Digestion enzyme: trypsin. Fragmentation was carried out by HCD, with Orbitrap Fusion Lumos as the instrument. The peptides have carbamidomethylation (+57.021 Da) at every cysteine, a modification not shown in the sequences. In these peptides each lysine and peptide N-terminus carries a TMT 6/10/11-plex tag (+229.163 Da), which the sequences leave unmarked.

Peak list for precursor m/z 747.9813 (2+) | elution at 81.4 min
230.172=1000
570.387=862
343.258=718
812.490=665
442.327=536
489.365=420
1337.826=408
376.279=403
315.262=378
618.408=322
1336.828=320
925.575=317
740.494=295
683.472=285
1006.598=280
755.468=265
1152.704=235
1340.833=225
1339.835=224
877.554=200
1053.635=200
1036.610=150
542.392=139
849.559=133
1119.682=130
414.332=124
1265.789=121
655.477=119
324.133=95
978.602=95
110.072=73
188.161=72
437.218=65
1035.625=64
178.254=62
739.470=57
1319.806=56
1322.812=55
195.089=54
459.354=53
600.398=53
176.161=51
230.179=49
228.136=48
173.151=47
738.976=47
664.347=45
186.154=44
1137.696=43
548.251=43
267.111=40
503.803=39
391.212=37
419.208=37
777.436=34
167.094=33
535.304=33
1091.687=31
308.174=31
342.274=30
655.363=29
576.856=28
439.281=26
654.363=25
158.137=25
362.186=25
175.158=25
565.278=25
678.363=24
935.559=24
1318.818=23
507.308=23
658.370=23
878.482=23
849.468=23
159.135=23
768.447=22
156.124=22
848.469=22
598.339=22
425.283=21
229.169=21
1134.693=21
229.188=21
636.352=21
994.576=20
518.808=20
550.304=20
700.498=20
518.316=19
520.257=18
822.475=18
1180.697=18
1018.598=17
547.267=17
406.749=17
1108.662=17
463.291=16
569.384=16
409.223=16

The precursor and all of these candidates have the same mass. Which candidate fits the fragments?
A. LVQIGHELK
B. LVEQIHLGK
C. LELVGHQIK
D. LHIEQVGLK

Result: A, LVQIGHELK.

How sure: 99%
Assignments:
110.072  immonium H
167.094  internal-GH-CO
195.089  internal-GH
228.136  internal-VQ
230.172  tag ion
267.111  internal-HE
308.174  internal-IGH
315.262  a1
324.133  internal-GHE
343.258  b1
376.279  y1
406.749  y5 2+
414.332  a2
437.218  internal-IGHE
439.281  b6 2+
442.327  b2
463.291  y6 2+
489.365  y2
503.803  b7 2+
518.316  y7-H2O 2+
518.808  y7-NH3 2+
542.392  a3
570.387  b3
576.856  y8 2+
600.398  y3-H2O
618.408  y3
655.477  a4
683.472  b4
738.976  precursor-H2O 2+
739.470  precursor-NH3 2+
740.494  b5
755.468  y4
812.490  y5
849.559  a6
877.554  b6
925.575  y6
978.602  a7
1006.598  b7
1035.625  y7-H2O
1036.610  y7-NH3
1053.635  y7
1091.687  a8
1119.682  b8
1134.693  y8-H2O
1152.704  y8